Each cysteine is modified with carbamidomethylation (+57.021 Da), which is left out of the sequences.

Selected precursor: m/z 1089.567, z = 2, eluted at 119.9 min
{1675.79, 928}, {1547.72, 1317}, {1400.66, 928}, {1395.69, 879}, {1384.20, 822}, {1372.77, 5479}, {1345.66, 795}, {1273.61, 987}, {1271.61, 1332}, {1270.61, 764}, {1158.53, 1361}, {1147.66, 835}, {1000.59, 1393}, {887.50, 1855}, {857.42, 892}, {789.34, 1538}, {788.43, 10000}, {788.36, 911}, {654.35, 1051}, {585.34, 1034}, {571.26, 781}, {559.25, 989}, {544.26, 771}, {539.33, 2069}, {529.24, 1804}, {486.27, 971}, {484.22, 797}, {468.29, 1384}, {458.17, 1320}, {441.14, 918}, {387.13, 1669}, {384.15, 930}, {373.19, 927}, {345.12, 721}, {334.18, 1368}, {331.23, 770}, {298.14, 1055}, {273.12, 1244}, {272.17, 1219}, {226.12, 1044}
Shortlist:
  LGYAGNTEPQFIVPSCIAIK (highly likely)
Molecular formula: C99H156N24O29S
Share of listed intensity explained: 59%
From protein: Actin-related protein 3 (LOC127366200, A0A8C4HAY6)
Protein's organism: Dicentrarchus labrax
Observed mass: 2177.119 Da
Residues the ladder does not order: L1-Y3, A4-E8, P9-Q10, P14-I17, A18-K20
Annotated peaks: y3 at 331.23, y7 at 788.43, y8 at 887.50, y9 at 1000.59, y10 at 1147.66, y12 at 1372.77, b3 at 334.18, b6-NH3 at 559.25, b8-H2O at 788.36, b8-NH3 at 789.34, b12-H2O at 1273.61, internal-PQ at 226.12, internal-GNT at 273.12, internal-PSC at 345.12, internal-PQF at 373.19, internal-PQFI at 486.27, internal-PSCIA at 529.24, internal-PQFIV at 585.34

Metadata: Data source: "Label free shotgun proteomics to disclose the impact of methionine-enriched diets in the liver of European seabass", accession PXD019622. Organism(s): Dicentrarchus labrax. Protease used: trypsin. Acquired on Q Exactive.